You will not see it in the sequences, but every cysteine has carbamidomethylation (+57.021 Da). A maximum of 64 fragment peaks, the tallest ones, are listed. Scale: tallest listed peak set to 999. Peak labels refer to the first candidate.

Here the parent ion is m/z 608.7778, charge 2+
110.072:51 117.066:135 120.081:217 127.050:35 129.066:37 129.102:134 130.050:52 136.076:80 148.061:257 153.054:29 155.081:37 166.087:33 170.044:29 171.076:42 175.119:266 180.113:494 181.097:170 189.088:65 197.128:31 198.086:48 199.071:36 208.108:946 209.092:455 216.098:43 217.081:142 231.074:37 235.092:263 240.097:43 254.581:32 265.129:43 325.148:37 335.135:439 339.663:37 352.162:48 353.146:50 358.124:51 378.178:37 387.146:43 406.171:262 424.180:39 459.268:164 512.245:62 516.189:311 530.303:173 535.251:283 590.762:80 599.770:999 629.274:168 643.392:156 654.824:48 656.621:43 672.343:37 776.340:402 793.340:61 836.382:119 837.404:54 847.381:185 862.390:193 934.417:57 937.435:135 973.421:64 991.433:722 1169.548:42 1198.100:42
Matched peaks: 599.770 [prec-H2O²⁺] | 208.108 [b2-H2O] | 991.433 [y10] | 209.092 [b2-NH3] | 776.340 [y7] | 516.189 [y5] | 120.081 [imm(F)] | 847.381 [y8] | 629.274 [y6] | 189.088 [TS internal] | 973.421 [y10-H2O] | 934.417 [y9] | 358.124 [y3] | 353.146 [b4-NH3] | 198.086 [GSA-H2O internal] | 352.162 [b4-H2O] | 216.098 [GSA internal] | 265.129 [b3-H2O] | 171.076 [TS-H2O internal] | 424.180 [b5-NH3] | 155.081 [PG internal] | 170.044 [y1]
Ranked matches:
* QPGSAFISATSE + a sodium ion in place of a proton (+21.982 Da) (site open) (prob. 0.90)
Neutral mass: 1215.541 Da

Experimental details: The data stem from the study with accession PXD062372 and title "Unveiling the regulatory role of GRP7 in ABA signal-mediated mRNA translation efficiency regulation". Sample source (organism): Arabidopsis thaliana. Digestion protease: trypsin. Fragmentation method: HCD.